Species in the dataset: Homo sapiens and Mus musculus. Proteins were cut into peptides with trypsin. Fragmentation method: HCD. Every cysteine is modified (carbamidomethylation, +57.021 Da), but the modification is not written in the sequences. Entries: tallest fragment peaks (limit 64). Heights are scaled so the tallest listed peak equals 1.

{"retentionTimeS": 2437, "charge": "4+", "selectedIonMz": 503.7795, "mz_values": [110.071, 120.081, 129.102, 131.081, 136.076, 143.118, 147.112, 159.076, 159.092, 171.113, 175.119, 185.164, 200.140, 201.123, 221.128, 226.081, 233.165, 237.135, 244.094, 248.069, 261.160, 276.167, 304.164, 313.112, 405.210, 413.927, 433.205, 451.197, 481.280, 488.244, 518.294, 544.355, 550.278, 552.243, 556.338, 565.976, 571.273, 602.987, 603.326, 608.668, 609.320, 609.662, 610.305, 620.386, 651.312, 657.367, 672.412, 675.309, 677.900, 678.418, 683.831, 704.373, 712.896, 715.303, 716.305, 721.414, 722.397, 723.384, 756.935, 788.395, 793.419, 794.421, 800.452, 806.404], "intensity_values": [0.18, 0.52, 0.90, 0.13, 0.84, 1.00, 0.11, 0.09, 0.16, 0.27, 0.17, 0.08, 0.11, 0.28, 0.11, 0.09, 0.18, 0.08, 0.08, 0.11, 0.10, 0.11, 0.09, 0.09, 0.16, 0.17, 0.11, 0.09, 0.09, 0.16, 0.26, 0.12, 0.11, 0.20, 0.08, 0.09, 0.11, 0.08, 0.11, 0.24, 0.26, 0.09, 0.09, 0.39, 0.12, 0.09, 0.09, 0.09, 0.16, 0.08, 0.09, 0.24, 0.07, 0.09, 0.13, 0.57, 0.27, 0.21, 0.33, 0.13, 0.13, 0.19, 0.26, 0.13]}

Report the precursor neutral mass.
By the relation M = (m/z − 1.00728) × 4, M is 2011.089 Da.

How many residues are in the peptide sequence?
Length: 18 residues.

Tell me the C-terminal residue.
Lysine, written K.

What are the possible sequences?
{"GLQNSASDLRGQLQQLRK": "99%"}

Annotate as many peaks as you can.
129.102 (y1-H2O); 143.118 (a2); 147.112 (y1); 171.113 (b2); 200.140 (y3-NH3(2+)); 413.927 (y10(3+)); 481.280 (y12(3+)); 544.355 (y4); 550.278 (b11(2+)); 620.386 (y10(2+)); 672.412 (y5); 677.900 (y11(2+)); 712.896 (y12-NH3(2+)); 721.414 (y12(2+)); 756.935 (y13(2+)); 800.452 (y14(2+))
Probably co-isolated: DIVHSGLAYTM(+15.99)ER, 3+, precursor 503.24. Ions: 175.119 (y1); 304.164 (y2); 451.197 (y3); 552.243 (y4); 715.303 (y5); 793.419 (b8)